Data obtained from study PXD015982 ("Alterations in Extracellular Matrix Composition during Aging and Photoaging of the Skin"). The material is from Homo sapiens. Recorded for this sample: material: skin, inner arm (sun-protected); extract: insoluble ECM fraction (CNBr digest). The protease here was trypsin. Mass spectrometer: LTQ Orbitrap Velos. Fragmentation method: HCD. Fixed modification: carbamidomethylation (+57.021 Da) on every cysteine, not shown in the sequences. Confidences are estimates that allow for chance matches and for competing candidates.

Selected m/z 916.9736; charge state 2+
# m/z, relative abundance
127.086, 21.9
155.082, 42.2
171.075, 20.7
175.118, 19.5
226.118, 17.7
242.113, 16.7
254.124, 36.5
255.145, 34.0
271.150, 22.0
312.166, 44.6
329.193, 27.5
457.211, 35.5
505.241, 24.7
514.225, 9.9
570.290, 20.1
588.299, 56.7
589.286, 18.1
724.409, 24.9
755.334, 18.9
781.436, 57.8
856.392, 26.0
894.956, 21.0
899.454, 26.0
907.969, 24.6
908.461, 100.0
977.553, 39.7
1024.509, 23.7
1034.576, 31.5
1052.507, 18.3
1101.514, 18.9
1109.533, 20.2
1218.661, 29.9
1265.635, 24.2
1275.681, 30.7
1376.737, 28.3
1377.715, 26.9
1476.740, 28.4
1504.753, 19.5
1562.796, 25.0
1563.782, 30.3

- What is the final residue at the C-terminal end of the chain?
  R, that is, arginine.

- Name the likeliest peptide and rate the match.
  NRGETGPSGPVGPAGAVGPR
Confidence in the match: very high

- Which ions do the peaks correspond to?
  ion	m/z
int GP-28	127.086
int GP	155.082
y1	175.118
int GPA	226.118
int GPS	242.113
b2-17	254.124
y2-17	255.145
b2	271.150
y3-17	312.166
y3	329.193
b4	457.211
y8	724.409
y9	781.436
b9	856.392
p-18^2	907.969
p-17^2	908.461
y11	977.553
y12	1034.576
b11	1052.507
b12	1109.533
y14	1218.661
y15	1275.681
y16	1376.737
b17	1504.753
y18	1562.796

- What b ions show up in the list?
  b2, b4, b9, b11, b12 and b17.

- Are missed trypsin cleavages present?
  Count: 1. Location: after R2.

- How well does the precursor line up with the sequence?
  The theoretical value, m/z 916.9717, yields a relative error of +2.0 ppm.

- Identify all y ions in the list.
  y1, y3, y8, y9, y11, y12, y14, y15, y16 and y18.